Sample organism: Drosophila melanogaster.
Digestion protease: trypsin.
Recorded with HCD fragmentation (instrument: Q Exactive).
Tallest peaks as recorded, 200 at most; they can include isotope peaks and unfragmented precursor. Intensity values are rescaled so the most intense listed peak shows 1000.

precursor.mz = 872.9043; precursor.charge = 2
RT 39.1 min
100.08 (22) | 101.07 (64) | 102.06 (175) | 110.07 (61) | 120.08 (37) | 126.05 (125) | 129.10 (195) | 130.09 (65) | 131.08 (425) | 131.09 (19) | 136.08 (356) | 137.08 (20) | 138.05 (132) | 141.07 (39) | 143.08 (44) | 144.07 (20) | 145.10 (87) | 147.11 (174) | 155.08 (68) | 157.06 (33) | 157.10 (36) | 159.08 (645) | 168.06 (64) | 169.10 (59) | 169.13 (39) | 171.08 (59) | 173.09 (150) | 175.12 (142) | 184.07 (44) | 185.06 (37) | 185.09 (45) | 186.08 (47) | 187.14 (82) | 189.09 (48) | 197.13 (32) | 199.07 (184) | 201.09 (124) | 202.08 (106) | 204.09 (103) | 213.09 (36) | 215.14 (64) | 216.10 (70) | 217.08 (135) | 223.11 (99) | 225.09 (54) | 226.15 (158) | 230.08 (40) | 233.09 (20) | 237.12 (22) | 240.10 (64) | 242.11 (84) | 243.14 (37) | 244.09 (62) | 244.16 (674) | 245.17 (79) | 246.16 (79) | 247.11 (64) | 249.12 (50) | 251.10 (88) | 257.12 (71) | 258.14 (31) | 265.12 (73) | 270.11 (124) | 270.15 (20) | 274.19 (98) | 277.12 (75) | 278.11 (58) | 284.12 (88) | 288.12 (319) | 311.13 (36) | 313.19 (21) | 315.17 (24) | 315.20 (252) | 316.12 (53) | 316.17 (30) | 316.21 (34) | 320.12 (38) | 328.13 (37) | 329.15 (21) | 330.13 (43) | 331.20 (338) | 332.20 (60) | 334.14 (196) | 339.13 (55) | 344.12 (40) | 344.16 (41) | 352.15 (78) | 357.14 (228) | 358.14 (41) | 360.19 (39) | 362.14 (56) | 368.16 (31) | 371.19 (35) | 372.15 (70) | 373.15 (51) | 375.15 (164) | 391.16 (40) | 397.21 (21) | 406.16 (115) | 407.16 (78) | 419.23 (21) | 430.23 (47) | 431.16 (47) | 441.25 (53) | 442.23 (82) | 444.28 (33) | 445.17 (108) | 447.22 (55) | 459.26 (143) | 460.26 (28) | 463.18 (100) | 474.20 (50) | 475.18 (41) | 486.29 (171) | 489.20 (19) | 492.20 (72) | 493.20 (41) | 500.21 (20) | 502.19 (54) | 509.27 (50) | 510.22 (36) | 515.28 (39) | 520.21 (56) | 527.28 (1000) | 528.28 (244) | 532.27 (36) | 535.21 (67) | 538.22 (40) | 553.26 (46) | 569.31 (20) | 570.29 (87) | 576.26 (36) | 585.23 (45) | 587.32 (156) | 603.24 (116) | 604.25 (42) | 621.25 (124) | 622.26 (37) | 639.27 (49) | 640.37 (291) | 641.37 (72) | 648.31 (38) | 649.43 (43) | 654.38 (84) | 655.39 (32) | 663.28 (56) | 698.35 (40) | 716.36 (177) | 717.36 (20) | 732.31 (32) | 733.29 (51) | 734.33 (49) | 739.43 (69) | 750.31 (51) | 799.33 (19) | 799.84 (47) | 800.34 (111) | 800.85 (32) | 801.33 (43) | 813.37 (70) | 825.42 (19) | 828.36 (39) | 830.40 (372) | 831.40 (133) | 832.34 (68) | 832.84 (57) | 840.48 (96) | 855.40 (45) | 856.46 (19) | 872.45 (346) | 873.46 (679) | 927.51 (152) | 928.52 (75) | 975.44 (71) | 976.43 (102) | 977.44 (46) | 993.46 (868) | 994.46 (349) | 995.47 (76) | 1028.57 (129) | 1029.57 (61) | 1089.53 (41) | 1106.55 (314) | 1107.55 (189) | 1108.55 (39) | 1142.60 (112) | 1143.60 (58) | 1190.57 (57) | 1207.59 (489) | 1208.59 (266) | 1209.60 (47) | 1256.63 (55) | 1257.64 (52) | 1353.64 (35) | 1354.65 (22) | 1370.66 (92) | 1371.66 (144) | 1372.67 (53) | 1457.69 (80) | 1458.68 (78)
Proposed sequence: SAESYTIYNEQQSPK - 99%
Mods: none | Chemical formula: C75H113N19O29 | Calculated monoisotopic mass: 1743.7952 Da | Error: -0.6 ppm | Cleavages seen: 13 of 14 | Protein match: Without children, isoform B (woc, A8JRE3) | Observed mass: 1743.794 Da
Fragment ions: 993.46 -> y8; 244.16 -> y2; 159.08 -> b2; 1207.59 -> y10; 131.08 -> a2; 830.40 -> y7; 136.08 -> immonium Y; 994.46 -> y8 13C; 331.20 -> y3; 288.12 -> b3; 1106.55 -> y9; 1208.59 -> y10 13C; 357.14 -> b4-H2O; 334.14 -> SYT-H2O internal; 129.10 -> y1-H2O; 1107.55 -> y9 13C; 199.07 -> ES-H2O internal; 716.36 -> y6; 102.06 -> immonium E; 147.11 -> y1; 375.15 -> b4; 226.15 -> y2-H2O; 587.32 -> y5; 173.09 -> AE-CO internal; 1371.66 -> y11 13C; 459.26 -> y4; 217.08 -> ES internal; 831.40 -> y7 13C; 270.11 -> b3-H2O; 201.09 -> AE internal; 621.25 -> b6-H2O; 976.43 -> y8-NH3; 223.11 -> SY-CO internal; 1370.66 -> y11; 251.10 -> SY internal; 442.23 -> y4-NH3; 187.14 -> TI-CO internal; 1457.69 -> y12; 245.17 -> y2 13C; 407.16 -> YNE internal; 1458.68 -> y12 13C; 352.15 -> SYT internal; 995.47 -> y8 13C2; 265.12 -> YT internal; 257.12 -> QQ internal; 216.10 -> QS internal; 813.37 -> y7-NH3; 372.15 -> NEQ internal; 535.21 -> YNEQ internal; 130.09 -> y1-NH3; 101.07 -> immonium Q; 247.11 -> YT-H2O internal; 215.14 -> TI internal; 244.09 -> NE internal; 332.20 -> y3 13C; 278.11 -> YN internal; 1190.57 -> y10-NH3; 441.25 -> y4-H2O; 1372.67 -> y11 13C2; 734.33 -> b7-H2O; 639.27 -> b6; 189.09 -> ES-CO internal; 1209.60 -> y10 13C2; 977.44 -> y8-NH3 13C; 185.09 -> SP internal; 358.14 -> b4-H2O 13C; 344.16 -> QQS internal; 538.22 -> b5; 698.35 -> y6-H2O; 141.07 -> b2-H2O; 1108.55 -> y9 13C2; 157.10 -> SP-CO internal; 510.22 -> a5; 197.13 -> TI-H2O internal; 460.26 -> y4 13C; 237.12 -> YT-CO internal; 313.19 -> y3-H2O; 233.09 -> SY-H2O internal; 137.08 -> immonium Y 13C; 717.36 -> y6 13C; 500.21 -> NEQQ internal; 569.31 -> y5-H2O